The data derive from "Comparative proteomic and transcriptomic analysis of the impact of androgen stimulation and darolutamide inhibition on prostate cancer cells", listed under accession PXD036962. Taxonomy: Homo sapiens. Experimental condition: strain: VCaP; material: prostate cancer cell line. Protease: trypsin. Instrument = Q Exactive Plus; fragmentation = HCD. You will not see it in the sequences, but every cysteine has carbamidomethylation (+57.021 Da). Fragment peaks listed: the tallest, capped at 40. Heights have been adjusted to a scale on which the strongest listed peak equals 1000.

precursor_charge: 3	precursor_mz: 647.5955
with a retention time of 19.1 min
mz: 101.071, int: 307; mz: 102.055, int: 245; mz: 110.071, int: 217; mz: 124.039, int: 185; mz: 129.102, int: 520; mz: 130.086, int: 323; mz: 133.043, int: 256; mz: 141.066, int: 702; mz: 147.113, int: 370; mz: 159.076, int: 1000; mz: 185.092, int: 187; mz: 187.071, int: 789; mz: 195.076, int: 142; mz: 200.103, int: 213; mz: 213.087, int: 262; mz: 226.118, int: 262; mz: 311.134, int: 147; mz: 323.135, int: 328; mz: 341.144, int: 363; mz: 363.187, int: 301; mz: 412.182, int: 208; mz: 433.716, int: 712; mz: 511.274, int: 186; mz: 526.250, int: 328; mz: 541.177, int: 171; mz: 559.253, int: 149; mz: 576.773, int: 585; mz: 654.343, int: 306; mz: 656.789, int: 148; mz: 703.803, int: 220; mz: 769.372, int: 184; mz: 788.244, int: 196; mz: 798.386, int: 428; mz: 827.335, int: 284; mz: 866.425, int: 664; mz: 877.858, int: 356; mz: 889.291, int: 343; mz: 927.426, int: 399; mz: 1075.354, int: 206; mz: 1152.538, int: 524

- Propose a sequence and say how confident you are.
  GETSCHQCDPDKYSEK (prob. 0.99)

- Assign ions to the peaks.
  147.11 is y(1), 363.19 is y(3), 526.25 is y(4), 654.34 is y(5), 769.37 is y(6), 866.43 is y(7), 433.72 is y(7)²⁺, 703.80 is y(11)²⁺, 827.34 is y(13)²⁺, 877.86 is y(14)²⁺, 187.07 is b(2), 1075.35 is b(9), 129.10 is y(1)-H2O, 130.09 is y(1)-NH3, 159.08 is a(2), 185.09 is internal DP-CO, 213.09 is internal DP, 101.07 is imm(Q), 102.06 is imm(E), 110.07 is imm(H), 133.04 is imm(C(cam))

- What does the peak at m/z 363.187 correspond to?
  m/z: 363.187 | Ion: y(3) | Description: the last 3 residues (SEK), charge 1+

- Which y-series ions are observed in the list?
  y1, y3, y4, y5, y6, y7, y11, y13 and y14.